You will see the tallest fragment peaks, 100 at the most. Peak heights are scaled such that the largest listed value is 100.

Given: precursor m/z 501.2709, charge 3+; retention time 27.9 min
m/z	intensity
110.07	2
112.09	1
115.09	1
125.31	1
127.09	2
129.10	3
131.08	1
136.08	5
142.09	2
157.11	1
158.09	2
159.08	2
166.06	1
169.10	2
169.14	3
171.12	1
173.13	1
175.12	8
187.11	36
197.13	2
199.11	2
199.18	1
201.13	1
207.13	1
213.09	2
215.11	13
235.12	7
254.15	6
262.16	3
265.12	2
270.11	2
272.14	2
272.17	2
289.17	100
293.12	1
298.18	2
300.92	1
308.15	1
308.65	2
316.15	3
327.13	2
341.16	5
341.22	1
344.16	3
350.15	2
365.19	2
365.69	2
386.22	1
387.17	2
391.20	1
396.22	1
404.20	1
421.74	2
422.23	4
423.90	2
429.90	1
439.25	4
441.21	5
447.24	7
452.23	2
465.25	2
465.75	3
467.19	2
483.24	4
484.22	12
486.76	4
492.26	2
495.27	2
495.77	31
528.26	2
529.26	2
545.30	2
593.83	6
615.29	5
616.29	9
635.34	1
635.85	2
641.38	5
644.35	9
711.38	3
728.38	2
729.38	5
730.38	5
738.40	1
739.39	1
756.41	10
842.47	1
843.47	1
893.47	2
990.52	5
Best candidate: DVTPVPHN(+0.98)GSRPPK, confident, 99%
PTMs: deamidation on N8
Formula: C65H104N20O21
Calculated mass: 1500.7685 Da
Mass error: +14.9 ppm
Share of listed intensity explained: 37%
Protein: Small ribosomal subunit protein uS11 (rpsK, A0AB35G0P9)
Species: Leuconostoc gelidum
Precursor neutral mass: 1500.791 Da
What each peak is: H immonium (110.07), R-NH3 immonium (112.09), y_1-H2O (129.10), y_3²⁺ (171.12), a_2 (187.11), b_2 (215.11), int. VTP (298.18), b_3 (316.15), y_3 (341.22), int. PHN(+0.98) (350.15), y_11³⁺ (396.22), y_12³⁺ (429.90), y_8²⁺ (447.24), y_9-H2O²⁺ (486.76), precursor-H2O³⁺ (495.27), y_9²⁺ (495.77), y_10²⁺ (545.30), y_11²⁺ (593.83), y_12-H2O²⁺ (635.34), y_12-H2O²⁺ 13C (635.85), y_6 (641.38), y_12²⁺ (644.35), b_7-H2O (728.38), y_7-H2O (738.40), y_7-NH3 (739.39), y_7 (756.41), y_8 (893.47), y_9 (990.52)

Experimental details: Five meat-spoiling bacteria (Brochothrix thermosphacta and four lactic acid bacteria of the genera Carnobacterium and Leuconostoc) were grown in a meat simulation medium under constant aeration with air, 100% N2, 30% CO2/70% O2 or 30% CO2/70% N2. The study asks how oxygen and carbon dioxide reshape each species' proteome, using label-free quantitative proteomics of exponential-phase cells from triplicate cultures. The peptides result from digestion with trypsin. Tandem mass spectra were obtained on Q Exactive HF-X by means of HCD fragmentation.